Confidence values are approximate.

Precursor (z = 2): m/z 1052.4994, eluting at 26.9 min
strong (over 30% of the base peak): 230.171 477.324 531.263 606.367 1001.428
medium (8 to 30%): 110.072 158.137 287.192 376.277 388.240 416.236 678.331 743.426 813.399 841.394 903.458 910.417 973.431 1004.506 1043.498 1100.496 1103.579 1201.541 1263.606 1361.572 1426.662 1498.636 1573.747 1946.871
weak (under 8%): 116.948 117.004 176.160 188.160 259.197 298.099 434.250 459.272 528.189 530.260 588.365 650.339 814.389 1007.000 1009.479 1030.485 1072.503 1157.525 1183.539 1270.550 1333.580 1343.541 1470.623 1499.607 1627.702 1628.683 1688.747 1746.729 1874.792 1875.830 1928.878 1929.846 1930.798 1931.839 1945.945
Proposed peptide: (tmt)-GEDFYC(cam)VTC(cam)HETK(tmt)
Certainty: 99%
Alternative assignments: none
Precursor mass error: +1.7 ppm; Share of listed intensity explained: 78%; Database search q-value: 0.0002; Source protein: Four and a half LIM domains protein 1 (FHL1, Q13642); Position in protein: 145-157; Stretches of unproven order: none
Peak identities: 376.277 = y(1), 477.324 = y(2), 606.367 = y(3), 743.426 = y(4), 903.458 = y(5), 1004.506 = y(6), 1103.579 = y(7), 1263.606 = y(8), 1426.662 = y(9), 1573.747 = y(10), 287.192 = b(1), 416.236 = b(2), 531.263 = b(3), 678.331 = b(4), 841.394 = b(5), 1001.428 = b(6), 1100.496 = b(7), 1201.541 = b(8), 1361.572 = b(9), 1498.636 = b(10), 1183.539 = b(8)-H2O, 259.197 = a(1), 388.240 = a(2), 650.339 = a(4), 813.399 = a(5), 973.431 = a(6), 1072.503 = a(7), 1333.580 = a(9), 1043.498 = parent-H2O++, 298.099 = int. C(cam)H, 528.189 = int. TC(cam)HE, 110.072 = Imm-H, 230.171 = whole tag

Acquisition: The sample material stems from Homo sapiens. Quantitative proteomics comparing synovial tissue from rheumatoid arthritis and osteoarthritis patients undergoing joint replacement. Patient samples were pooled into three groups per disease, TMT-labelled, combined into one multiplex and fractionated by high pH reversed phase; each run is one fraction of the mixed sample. Experimental condition: run type: fraction series; material: synovial tissue; mixed groups: rheumatoid arthritis pools and osteoarthritis pools; extract: high pH reversed-phase peptide fraction. The proteins had been digested by trypsin. Data were collected with HCD fragmentation on Q Exactive.